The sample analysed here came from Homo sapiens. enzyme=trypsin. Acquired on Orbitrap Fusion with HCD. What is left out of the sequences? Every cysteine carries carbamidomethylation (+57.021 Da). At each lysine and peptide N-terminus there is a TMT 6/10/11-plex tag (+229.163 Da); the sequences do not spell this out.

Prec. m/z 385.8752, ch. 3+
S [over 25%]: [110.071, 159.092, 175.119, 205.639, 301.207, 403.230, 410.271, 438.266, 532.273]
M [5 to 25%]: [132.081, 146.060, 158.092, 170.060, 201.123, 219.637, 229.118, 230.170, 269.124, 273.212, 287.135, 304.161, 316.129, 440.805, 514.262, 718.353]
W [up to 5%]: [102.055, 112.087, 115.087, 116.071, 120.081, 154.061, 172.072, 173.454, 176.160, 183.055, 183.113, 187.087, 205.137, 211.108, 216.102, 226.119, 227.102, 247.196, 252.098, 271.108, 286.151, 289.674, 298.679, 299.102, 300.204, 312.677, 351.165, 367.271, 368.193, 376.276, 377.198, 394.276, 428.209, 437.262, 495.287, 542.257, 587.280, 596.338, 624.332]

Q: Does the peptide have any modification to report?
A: None to report.

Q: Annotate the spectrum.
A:
175.119: y1
304.161: y2
403.230: y3
532.273: y4
718.353: y5
428.209: y6(2+)
301.207: b1
438.266: b2
219.637: b2(2+)
312.677: b3(2+)
377.198: b4(2+)
158.092: y1-NH3
286.151: y2-H2O
287.135: y2-NH3
514.262: y4-H2O
351.165: y5-NH3(2+)
368.193: b4-H2O(2+)
273.212: a1
410.271: a2
201.123: int EV-CO
211.108: int EV-H2O
229.118: int EV
316.129: int WE
102.055: imm E
110.071: imm H
112.087: imm R-NH3
159.092: imm W
230.170: whole tag

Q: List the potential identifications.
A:
  AHWEVER | 0.99

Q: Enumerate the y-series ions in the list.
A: y1, y2, y3, y4, y5 and y6.

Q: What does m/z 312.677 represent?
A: The ion at m/z 312.677 is b3(2+), corresponding to the first 3 residues (AHW), charge 2+.

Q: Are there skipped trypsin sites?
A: Count: 0.

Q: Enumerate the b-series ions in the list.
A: b1, b2, b3 and b4.